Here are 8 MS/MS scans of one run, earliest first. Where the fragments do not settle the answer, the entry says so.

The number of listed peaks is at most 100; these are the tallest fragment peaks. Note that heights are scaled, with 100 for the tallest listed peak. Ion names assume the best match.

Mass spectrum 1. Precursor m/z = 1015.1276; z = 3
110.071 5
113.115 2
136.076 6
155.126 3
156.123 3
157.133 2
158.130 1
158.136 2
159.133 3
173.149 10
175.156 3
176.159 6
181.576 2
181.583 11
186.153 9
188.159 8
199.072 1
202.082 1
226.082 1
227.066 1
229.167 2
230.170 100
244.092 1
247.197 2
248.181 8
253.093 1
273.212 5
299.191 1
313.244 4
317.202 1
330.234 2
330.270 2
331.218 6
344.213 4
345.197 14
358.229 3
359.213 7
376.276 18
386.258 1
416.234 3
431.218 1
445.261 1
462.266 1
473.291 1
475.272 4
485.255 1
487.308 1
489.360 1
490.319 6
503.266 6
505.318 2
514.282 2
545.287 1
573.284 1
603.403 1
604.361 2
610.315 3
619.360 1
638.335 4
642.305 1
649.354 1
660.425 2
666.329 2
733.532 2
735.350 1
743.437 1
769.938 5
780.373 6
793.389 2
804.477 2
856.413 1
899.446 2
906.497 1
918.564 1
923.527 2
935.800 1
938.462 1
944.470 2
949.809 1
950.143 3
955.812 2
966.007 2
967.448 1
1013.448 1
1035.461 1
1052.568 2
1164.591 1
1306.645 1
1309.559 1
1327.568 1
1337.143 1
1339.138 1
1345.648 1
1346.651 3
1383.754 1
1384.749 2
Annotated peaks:
* 376.276 = y_1 +K[TMT6plex]
* 490.319 = y_2 +N
* 604.361 = y_3 +N
* 923.527 = y_5 +YR
* 462.266 = y_5++
* 1052.568 = y_6 +E
* 769.938 = y_8++ +K[TMT6plex]E
* 359.213 = b_1 +[TMT6plex]-E
* 416.234 = b_2 +G
* 503.266 = b_3 +S
* 666.329 = b_4 +Y
* 780.373 = b_5 +N
* 473.291 = y_2-NH3
* 743.437 = y_4-NH3
* 906.497 = y_5-NH3
* 1164.591 = y_7-NH3
* 485.255 = b_3-H2O
* 331.218 = a_1
* 475.272 = a_3
* 638.335 = a_4
* 136.076 = imm. Y
* 230.170 = tag ion
Sequence: [TMT6plex]-EGSYNFS[Phospho]ES[Phospho]DK[TMT6plex]EEYRNNK[TMT6plex] (prob. 0.98)
Molecular formula: C116[13C]12H196N29[15N]3O49P2
Share of listed intensity explained: 50%

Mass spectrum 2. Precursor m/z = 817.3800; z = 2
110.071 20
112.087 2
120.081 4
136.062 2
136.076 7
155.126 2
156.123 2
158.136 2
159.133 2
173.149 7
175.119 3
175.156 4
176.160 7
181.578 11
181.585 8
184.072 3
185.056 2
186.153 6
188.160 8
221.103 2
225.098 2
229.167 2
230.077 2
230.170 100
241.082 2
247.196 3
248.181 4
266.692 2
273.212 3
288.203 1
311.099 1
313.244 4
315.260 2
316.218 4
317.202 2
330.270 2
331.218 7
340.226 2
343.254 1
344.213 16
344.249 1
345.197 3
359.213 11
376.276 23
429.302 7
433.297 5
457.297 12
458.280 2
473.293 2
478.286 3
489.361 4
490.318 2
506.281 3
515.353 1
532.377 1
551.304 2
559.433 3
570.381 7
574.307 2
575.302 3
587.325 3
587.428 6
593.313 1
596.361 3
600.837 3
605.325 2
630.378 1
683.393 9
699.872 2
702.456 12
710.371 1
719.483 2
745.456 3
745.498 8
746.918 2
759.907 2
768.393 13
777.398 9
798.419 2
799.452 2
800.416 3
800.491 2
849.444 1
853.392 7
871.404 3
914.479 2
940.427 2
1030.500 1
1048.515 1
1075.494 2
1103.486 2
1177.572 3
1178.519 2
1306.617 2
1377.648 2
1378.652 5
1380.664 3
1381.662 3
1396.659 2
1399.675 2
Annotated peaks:
* 376.276 = y_1 +K[TMT6plex]
* 433.297 = y_2 +G
* 596.361 = y_3 +Y
* 683.393 = y_4 +S
* 798.419 = y_5 +D
* 359.213 = b_1 +[TMT6plex]-E
* 506.281 = b_2 +F
* 1030.500 = y_7-H3PO4
* 1177.572 = y_8-H3PO4
* 575.302 = b_3-H3PO4
* 853.392 = b_5-H3PO4
* 940.427 = b_6-H3PO4
* 1103.486 = b_7-H3PO4
* 331.218 = a_1
* 478.286 = a_2
* 768.393 = precursor-H3PO4++
* 120.081 = imm. F
* 136.076 = imm. Y
* 230.170 = tag ion
Sequence: [TMT6plex]-EFS[Phospho]YDSYGK[TMT6plex] (prob. 0.95)
Molecular formula: C66[13C]8H107N12[15N]2O25P
Share of listed intensity explained: 42%

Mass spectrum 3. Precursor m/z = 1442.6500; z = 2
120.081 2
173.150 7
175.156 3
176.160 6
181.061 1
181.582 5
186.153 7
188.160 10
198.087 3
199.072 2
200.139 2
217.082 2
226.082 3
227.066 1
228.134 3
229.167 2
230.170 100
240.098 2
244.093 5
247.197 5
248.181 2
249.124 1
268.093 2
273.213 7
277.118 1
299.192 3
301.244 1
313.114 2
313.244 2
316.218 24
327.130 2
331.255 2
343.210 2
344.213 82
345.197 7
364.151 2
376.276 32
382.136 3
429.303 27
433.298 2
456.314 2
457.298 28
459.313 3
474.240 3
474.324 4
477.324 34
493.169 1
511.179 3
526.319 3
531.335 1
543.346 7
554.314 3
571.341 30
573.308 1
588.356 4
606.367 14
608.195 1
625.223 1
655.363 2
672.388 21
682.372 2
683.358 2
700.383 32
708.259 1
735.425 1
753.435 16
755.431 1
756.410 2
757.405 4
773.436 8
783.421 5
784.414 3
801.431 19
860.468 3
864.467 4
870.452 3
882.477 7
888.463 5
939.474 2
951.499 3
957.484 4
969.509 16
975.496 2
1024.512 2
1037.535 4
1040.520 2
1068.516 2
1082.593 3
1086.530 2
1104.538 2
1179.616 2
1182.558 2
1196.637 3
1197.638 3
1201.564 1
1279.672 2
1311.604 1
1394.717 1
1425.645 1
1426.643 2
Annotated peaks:
* 376.276 = y_1 +K[TMT6plex]
* 477.324 = y_2 +T
* 606.367 = y_3 +E
* 753.435 = y_4 +F
* 882.477 = y_5 +E
* 969.509 = y_6 +S
* 1082.593 = y_7 +I
* 1196.637 = y_8 +N
* 344.213 = b_1 +[TMT6plex]-N
* 457.298 = b_2 +I
* 571.341 = b_3 +N
* 700.383 = b_4 +E
* 801.431 = b_5 +T
* 888.463 = b_6 +S
* 459.313 = y_2-H2O
* 588.356 = y_3-H2O
* 735.425 = y_4-H2O
* 864.467 = y_5-H2O
* 951.499 = y_6-H2O
* 1179.616 = y_8-NH3
* 1279.672 = y_9-CH4SO
* 554.314 = b_3-NH3
* 682.372 = b_4-H2O
* 683.358 = b_4-NH3
* 783.421 = b_5-H2O
* 870.452 = b_6-H2O
* 957.484 = b_7-H3PO4
* 1086.530 = b_8-H3PO4
* 316.218 = a_1
* 429.303 = a_2
* 543.346 = a_3
* 672.388 = a_4
* 773.436 = a_5
* 860.468 = a_6
* 199.072 = int SE-H2O
* 200.139 = int IN-CO
* 217.082 = int SE
* 226.082 = int NE-H2O
* 228.134 = int IN
* 244.093 = int NE
* 249.124 = int EF-CO
* 277.118 = int EF
* 364.151 = int SEF
* 120.081 = imm. F
* 230.170 = tag ion
* 1197.638 = y_8 isotope
Sequence: [TMT6plex]-NINETSS[Phospho]ENENM[Oxidation]NISEFETK[TMT6plex] (prob. 0.95)
Molecular formula: C110[13C]8H189N28[15N]2O49PS
Share of listed intensity explained: 79%

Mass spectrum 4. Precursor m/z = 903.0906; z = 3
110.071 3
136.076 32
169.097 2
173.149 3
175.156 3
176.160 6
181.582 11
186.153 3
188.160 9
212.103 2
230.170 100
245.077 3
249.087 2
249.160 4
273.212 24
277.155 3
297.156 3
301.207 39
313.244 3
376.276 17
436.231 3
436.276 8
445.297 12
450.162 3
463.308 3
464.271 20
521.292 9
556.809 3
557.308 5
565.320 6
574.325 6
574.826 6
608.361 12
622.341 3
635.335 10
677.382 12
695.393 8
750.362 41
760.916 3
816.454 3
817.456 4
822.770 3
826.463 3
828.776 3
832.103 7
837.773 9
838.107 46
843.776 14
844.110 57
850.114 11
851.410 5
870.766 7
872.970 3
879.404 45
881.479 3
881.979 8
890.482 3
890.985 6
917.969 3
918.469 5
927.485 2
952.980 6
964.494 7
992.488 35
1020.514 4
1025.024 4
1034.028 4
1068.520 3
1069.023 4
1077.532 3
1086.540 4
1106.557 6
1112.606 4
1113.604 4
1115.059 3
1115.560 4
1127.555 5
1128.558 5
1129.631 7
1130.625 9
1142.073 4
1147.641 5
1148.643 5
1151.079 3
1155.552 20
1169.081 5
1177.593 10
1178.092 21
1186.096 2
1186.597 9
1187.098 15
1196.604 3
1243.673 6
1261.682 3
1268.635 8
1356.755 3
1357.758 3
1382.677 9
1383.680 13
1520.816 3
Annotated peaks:
* 376.276 = y_1 +K[TMT6plex]
* 463.308 = y_2 +S
* 1077.532 = y_6
* 301.207 = b_1 +[TMT6plex]-A
* 464.271 = b_2 +Y
* 521.292 = b_3 +G
* 635.335 = b_4 +N
* 750.362 = b_5 +D
* 879.404 = b_6 +E
* 992.488 = b_7 +L
* 445.297 = y_2-H2O
* 608.361 = y_3-H2O
* 695.393 = y_4-H3PO4
* 1147.641 = y_8-H3PO4
* 574.325 = y_8-H3PO4++
* 1261.682 = y_9-H3PO4
* 273.212 = a_1
* 436.276 = a_2
* 851.410 = a_6
* 964.494 = a_7
* 297.156 = int PAQ
* 450.162 = int YGND
* 136.076 = imm. Y
* 230.170 = tag ion
* 574.826 = y_8-H3PO4++ isotope
* 1148.643 = y_8-H3PO4 isotope
Sequence: [TMT6plex]-AYGNDELY[Phospho]LNPAQRS[Phospho]YSK[TMT6plex] (prob. 0.40); or [TMT6plex]-AYGNDELY[Phospho]LNPAQRSYS[Phospho]K[TMT6plex] (prob. 0.40); or [TMT6plex]-AYGNDELYLNPAQRS[Phospho]YS[Phospho]K[TMT6plex] (prob. 0.15)
Same sequence; the site is what is uncertain.

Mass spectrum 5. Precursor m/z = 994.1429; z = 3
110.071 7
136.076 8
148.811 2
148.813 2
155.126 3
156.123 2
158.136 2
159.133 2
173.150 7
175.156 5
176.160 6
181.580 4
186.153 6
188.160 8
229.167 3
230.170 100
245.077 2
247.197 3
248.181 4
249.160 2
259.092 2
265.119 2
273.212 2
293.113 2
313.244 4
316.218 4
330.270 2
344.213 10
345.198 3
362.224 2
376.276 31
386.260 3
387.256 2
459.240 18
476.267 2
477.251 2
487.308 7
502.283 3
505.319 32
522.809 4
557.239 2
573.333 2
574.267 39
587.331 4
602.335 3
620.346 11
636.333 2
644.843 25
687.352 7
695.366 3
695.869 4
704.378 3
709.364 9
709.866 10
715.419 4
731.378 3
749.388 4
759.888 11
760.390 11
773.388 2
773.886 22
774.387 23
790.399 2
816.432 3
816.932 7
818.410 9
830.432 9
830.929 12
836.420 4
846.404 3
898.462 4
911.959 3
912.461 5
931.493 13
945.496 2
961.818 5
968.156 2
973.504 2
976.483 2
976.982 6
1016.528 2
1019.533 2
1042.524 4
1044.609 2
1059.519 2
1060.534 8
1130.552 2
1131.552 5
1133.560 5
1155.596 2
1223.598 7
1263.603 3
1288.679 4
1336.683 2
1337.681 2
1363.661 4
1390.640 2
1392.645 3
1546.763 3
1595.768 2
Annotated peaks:
* 376.276 = y_1 +K[TMT6plex]
* 505.319 = y_2 +E
* 620.346 = y_3 +D
* 749.388 = y_4 +E
* 344.213 = b_1 +[TMT6plex]-N
* 459.240 = b_2 +D
* 574.267 = b_3 +D
* 687.352 = b_4 +I
* 1044.609 = b_5 +K[TMT6plex]
* 522.809 = b_5++
* 587.331 = b_6++ +E
* 1288.679 = b_7 +D
* 644.843 = b_7++
* 709.364 = b_8++ +E
* 1546.763 = b_9 +E
* 773.886 = b_9++
* 830.432 = b_10++ +L
* 911.959 = b_11++ +Y
* 976.483 = b_12++ +E
* 487.308 = y_2-H2O
* 602.335 = y_3-H2O
* 731.378 = y_4-H2O
* 818.410 = y_5-H3PO4
* 931.493 = y_6-H3PO4
* 1060.534 = y_7-H3PO4
* 1223.598 = y_8-H3PO4
* 1336.683 = y_9-H3PO4
* 557.239 = b_3-NH3
* 636.333 = b_7-NH3++
* 316.218 = a_1
* 245.077 = int ED
* 259.092 = int EE
* 265.119 = int YE-CO
* 293.113 = int YE
* 715.419 = int DIK[TMT6plex]E
* 136.076 = imm. Y
* 230.170 = tag ion
* 709.866 = b_8++ isotope
* 774.387 = b_9++ isotope
* 830.929 = b_10++ isotope
* 912.461 = b_11++ isotope
* 1337.681 = y_9-H3PO4 isotope
Sequence: [TMT6plex]-NDDIK[TMT6plex]EDEELYELS[Phospho]EDEK[TMT6plex] (prob. 0.99)
Molecular formula: C116[13C]12H202N24[15N]3O51P
Share of listed intensity explained: 69%

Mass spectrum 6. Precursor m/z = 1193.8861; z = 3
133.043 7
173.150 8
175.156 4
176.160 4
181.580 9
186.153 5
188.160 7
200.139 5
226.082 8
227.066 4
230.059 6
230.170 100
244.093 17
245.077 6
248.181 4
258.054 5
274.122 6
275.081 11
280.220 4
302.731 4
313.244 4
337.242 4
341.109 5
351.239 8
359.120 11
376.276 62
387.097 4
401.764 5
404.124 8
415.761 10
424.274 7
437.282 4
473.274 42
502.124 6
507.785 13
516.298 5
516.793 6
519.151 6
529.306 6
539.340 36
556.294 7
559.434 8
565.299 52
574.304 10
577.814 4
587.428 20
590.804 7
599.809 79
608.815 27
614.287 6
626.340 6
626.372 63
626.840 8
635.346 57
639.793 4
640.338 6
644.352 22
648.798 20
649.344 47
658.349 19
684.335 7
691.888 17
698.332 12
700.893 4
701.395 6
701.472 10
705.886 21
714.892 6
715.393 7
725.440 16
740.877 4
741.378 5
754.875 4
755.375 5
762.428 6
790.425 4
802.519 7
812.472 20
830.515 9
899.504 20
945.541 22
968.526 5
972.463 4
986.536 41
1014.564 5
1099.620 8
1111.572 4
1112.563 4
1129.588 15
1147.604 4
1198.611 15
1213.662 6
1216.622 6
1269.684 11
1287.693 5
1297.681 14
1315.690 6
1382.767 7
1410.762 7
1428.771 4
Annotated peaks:
* 376.276 = y_1 +K[TMT6plex]
* 539.340 = y_2 +Y
* 626.372 = y_3 +S
* 725.440 = y_4 +V
* 812.472 = y_5 +S
* 899.504 = y_6 +S
* 986.536 = y_7 +S
* 1099.620 = y_8 +I
* 1213.662 = y_9 +N
* 587.428 = b_1 +[TMT6plex]-K[TMT6plex]
* 701.472 = b_2 +N
* 351.239 = b_2++
* 830.515 = b_3 +E
* 415.761 = b_3++
* 945.541 = b_4 +D
* 473.274 = b_4++
* 614.287 = b_6++ +S[Phospho]D
* 968.526 = y_7-H2O
* 1014.564 = b_5-H3PO4
* 507.785 = b_5-H3PO4++
* 1129.588 = b_6-H3PO4
* 565.299 = b_6-H3PO4++
* 648.798 = b_7-H3PO4++
* 698.332 = b_8-H3PO4++
* 754.875 = b_9-H3PO4++
* 559.434 = a_1
* 802.519 = a_3
* 226.082 = int NE-H2O
* 227.066 = int ED-H2O
* 244.093 = int NE
* 245.077 = int ED
* 274.122 = int LC[Carbamidomethyl]
* 275.081 = int C[Carbamidomethyl]N
* 341.109 = int NED-H2O
* 359.120 = int NED
* 404.124 = int C[Carbamidomethyl]NE
* 519.151 = int C[Carbamidomethyl]NED
* 133.043 = imm. C(cam)
* 230.170 = tag ion
* 755.375 = b_9-H3PO4++ isotope
Sequence: [TMT6plex]-K[TMT6plex]NEDS[Phospho]DS[Phospho]VILC[Carbamidomethyl]NEDENISSSVSYK[TMT6plex] (prob. 0.95)
Molecular formula: C135[13C]12H240N33[15N]3O60P2S
Share of listed intensity explained: 55%

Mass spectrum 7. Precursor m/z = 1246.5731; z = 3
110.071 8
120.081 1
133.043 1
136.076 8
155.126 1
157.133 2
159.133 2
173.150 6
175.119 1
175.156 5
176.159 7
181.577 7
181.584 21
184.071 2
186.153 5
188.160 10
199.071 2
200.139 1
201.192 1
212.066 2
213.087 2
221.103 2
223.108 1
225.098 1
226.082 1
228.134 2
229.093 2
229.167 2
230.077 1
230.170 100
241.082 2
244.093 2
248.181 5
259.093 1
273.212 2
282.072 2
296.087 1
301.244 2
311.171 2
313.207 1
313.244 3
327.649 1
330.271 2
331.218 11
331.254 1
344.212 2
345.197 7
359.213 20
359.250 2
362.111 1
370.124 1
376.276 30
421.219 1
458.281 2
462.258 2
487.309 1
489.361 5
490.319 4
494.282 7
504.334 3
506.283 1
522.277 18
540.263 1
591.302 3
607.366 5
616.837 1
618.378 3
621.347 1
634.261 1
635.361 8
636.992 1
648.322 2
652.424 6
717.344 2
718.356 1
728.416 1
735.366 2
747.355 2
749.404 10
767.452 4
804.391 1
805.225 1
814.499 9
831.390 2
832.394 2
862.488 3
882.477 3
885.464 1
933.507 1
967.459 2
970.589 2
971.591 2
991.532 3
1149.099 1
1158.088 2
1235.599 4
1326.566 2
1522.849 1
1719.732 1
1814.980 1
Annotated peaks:
* 376.276 = y_1 +K[TMT6plex]
* 489.361 = y_2 +I
* 652.424 = y_3 +Y
* 767.452 = y_4 +D
* 882.477 = y_5 +D
* 359.213 = b_1 +[TMT6plex]-E
* 522.277 = b_2 +Y
* 635.361 = b_3 +I
* 749.404 = b_4 +N
* 862.488 = b_5 +L
* 991.532 = b_6 +E
* 1235.599 = b_8 +ED
* 933.507 = b_12++
* 359.250 = y_1-NH3
* 331.218 = a_1
* 494.282 = a_2
* 607.366 = a_3
* 133.043 = imm. C(cam)
* 136.076 = imm. Y
* 230.170 = tag ion
Sequence: [TMT6plex]-EYINLEEDVSK[TMT6plex]SDEY[Phospho]NNC[Carbamidomethyl]DDDYIK[TMT6plex] (prob. 0.70); or [TMT6plex]-EYINLEEDVSK[TMT6plex]S[Phospho]DEYNNC[Carbamidomethyl]DDDYIK[TMT6plex] (prob. 0.15); or [TMT6plex]-EYINLEEDVS[Phospho]K[TMT6plex]SDEYNNC[Carbamidomethyl]DDDYIK[TMT6plex] (prob. 0.15)
Same sequence; the site is what is uncertain.

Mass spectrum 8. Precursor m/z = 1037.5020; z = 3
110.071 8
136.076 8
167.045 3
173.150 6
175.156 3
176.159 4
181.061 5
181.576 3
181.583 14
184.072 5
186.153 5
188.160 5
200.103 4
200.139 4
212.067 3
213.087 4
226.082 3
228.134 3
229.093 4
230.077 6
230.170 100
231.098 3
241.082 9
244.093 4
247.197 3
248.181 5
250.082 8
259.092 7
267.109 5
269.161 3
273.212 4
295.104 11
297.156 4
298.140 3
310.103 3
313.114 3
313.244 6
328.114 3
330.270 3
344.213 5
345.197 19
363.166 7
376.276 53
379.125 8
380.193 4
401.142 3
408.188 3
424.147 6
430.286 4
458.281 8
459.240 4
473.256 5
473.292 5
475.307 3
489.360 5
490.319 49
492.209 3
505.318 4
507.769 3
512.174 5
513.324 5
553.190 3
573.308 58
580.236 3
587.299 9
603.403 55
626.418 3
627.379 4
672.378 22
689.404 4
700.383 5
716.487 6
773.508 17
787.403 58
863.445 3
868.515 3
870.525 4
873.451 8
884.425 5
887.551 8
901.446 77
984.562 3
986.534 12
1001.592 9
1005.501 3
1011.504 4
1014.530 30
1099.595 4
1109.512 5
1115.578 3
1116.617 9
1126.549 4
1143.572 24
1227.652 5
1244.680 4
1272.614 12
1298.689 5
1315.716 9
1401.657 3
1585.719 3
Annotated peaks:
* 376.276 = y_1 +K[TMT6plex]
* 490.319 = y_2 +N
* 603.403 = y_3 +L
* 716.487 = y_4 +I
* 773.508 = y_5 +G
* 887.551 = y_6 +N
* 1001.592 = y_7 +N
* 1116.617 = y_8 +D
* 1244.680 = y_9 +Q
* 1315.716 = y_10 +A
* 345.197 = b_1 +[TMT6plex]-D
* 458.281 = b_2 +L
* 573.308 = b_3 +D
* 672.378 = b_4 +V
* 787.403 = b_5 +D
* 901.446 = b_6 +N
* 1014.530 = b_7 +I
* 1143.572 = b_8 +E
* 1272.614 = b_9 +E
* 1401.657 = b_10 +E
* 473.292 = y_2-NH3
* 870.525 = y_6-NH3
* 984.562 = y_7-NH3
* 1099.595 = y_8-NH3
* 1227.652 = y_9-NH3
* 1298.689 = y_10-NH3
* 884.425 = b_6-NH3
* 1126.549 = b_8-NH3
* 430.286 = a_2
* 873.451 = a_6
* 986.534 = a_7
* 1115.578 = a_8
* 200.103 = int AQ
* 200.139 = int NI-CO
* 228.134 = int NI
* 229.093 = int NN
* 230.077 = int DN
* 231.098 = int EE-CO
* 241.082 = int EE-H2O
* 244.093 = int QD
* 259.092 = int EE
* 401.142 = int DNNG
* 230.170 = tag ion
Sequence: [TMT6plex]-DLDVDNIEEES[Phospho]NIAQDNNGILNK[TMT6plex] (prob. 0.99)
Molecular formula: C121[13C]8H211N32[15N]2O52P
Share of listed intensity explained: 73%

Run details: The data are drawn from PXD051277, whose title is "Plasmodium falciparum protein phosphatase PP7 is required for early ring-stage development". The sample was obtained from Plasmodium falciparum 3D7. Sample details: strain: 3D7 DiCre PP7-HA:loxP; material: schizonts (saponin-lysed parasite pellet); medium: RPMI 1640 with Albumax II in human erythrocytes; extract: SMOAC phosphopeptide enrichment, basic reversed-phase fractionation; tmt channels: vehicle (DMSO) vs rapamycin-induced PP7 disruption, 5 each; fraction: fraction 4. Proteins were cut into peptides with trypsin. MS2 spectra: HCD, acquired on Orbitrap Eclipse.